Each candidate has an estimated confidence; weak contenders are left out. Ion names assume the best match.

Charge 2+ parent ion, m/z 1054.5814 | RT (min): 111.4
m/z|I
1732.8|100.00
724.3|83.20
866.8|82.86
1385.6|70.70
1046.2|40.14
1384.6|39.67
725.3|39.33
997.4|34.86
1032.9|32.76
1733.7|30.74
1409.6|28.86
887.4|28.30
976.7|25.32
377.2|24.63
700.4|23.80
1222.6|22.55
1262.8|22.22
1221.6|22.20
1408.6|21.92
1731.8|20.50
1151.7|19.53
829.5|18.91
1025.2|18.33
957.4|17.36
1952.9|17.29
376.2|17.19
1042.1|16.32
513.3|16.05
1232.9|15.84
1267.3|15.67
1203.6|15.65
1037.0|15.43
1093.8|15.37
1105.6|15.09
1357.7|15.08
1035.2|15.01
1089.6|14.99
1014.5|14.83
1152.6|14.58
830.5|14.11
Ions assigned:
y1 +K[TMT6plex]: 376.2
y2 +H: 513.3
y4 +PN: 724.3
y5 +Y: 887.4
y7 +TY: 1151.7
y9 +EQ: 1408.6
y12 +PLI: 1731.8
b1 +[TMT6plex]-F: 377.2
b4 +PLI: 700.4
b5 +E: 829.5
b6 +Q: 957.4
b8 +TY: 1221.6
b9 +Y: 1384.6
b12 +PNH: 1732.8
b8-18: 1203.6
y12^2+ or b12^2+: 866.8
y4 isotope: 725.3
y7 isotope: 1152.6
b12 isotope: 1733.7
Suggested sequence: [TMT6plex]-FPLIEQTYYPNHK[TMT6plex]
Match confidence: very high
Lower-ranked matches: none
Modifications: a TMT 6/10/11-plex tag on the N-terminus and a TMT 6/10/11-plex tag on K13
Share of listed intensity explained: 57%
From protein: Synapsin-2 (SYN2, Q92777)
Location: 244-256
Organism: Homo sapiens
Observed mass: 2107.148 Da
Order not shown by the fragments: P2-I4, T7-Y8, P10-N11

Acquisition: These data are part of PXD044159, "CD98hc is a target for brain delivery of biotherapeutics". The sample under study is from Homo sapiens. Digestion: trypsin. MS/MS on Orbitrap Fusion, fragmentation by CID. Fragment masses are of low resolution, good to about 0.5 m/z.